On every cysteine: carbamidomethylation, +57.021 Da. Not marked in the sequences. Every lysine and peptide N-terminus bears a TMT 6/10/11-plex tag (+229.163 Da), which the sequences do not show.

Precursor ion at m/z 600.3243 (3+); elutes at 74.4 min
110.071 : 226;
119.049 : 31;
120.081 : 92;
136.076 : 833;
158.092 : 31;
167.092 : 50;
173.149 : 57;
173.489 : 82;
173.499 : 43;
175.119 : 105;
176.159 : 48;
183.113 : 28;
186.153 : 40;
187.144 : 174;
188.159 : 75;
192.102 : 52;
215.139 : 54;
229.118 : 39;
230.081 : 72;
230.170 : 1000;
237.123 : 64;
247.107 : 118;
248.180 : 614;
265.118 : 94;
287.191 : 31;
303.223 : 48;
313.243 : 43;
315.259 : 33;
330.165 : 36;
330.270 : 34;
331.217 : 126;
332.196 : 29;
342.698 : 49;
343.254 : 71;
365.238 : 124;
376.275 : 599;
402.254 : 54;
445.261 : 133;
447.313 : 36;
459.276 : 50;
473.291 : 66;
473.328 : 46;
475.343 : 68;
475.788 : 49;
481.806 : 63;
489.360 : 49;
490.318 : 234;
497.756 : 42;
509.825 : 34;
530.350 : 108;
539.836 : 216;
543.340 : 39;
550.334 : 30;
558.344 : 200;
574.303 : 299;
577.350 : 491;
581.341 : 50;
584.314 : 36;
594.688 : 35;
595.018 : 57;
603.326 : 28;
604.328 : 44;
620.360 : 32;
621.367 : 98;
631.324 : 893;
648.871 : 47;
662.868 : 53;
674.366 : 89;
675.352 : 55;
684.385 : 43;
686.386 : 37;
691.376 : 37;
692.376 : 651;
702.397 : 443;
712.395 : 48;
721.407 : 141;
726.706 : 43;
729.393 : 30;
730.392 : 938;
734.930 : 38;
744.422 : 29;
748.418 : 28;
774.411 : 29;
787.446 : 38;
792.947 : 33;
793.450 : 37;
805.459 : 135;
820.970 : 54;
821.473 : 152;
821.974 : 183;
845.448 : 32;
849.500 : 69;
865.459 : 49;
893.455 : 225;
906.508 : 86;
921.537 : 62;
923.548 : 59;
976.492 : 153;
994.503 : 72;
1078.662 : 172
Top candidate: TAGDGVYTLDSNK - 99%
PTMs: only the fixed ones
Chemical formula: C72[13C]8H129N17[15N]2O27
Precursor error: -0.2 ppm
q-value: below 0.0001
Order not fixed by the main ion series: none
Identified fragments: 136.076 is imm. Y; 187.144 is int(TL-28); 215.139 is int(TL); 229.118 is int(LD); 230.170 is tag ion; 237.123 is int(YT-28); 247.107 is int(YT-18); 265.118 is int(YT); 303.223 is a1; 330.165 is int(TLD); 331.217 is b1; 376.275 is y1; 402.254 is b2; 459.276 is b3; 473.291 is y2-17; 490.318 is y2; 574.303 is b4; 577.350 is y3; 603.326 is a5; 604.328 is y9-18^2; 631.324 is b5; 674.366 is y4-18; 675.352 is y4-17; 692.376 is y4; 702.397 is a6; 730.392 is b6; 787.446 is y5-18; 805.459 is y5; 865.459 is a7; 893.455 is b7; 906.508 is y6; 976.492 is b8-18; 994.503 is b8

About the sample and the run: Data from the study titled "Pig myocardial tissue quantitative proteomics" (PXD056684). Organism: Sus scrofa domesticus. Recorded for this sample: strain: Large White; material: myocardial tissue. Protein digestion was performed with trypsin. Instrument used: Orbitrap Fusion. Fragmentation used: HCD.